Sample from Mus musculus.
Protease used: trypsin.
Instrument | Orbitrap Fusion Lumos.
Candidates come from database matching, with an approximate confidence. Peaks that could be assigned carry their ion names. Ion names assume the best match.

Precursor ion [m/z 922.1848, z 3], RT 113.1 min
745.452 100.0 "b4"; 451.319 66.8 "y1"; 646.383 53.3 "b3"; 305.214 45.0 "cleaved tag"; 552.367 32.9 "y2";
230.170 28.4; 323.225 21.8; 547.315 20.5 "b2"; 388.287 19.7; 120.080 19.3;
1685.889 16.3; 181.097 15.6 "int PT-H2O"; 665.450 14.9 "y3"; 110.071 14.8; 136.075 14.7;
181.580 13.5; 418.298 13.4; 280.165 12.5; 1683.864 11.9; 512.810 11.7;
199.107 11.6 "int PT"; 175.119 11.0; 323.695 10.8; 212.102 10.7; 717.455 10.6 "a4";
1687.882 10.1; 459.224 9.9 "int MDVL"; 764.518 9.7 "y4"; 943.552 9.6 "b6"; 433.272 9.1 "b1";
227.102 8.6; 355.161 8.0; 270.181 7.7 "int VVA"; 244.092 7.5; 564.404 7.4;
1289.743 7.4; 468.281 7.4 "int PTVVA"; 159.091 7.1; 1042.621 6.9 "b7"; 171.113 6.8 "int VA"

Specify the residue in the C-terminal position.
K, lysine.

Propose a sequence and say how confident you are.
(tmtpro)-QNVVPTVVAVGGDVDMDVLTK(tmtpro)
Estimated confidence: very high
Other contenders: -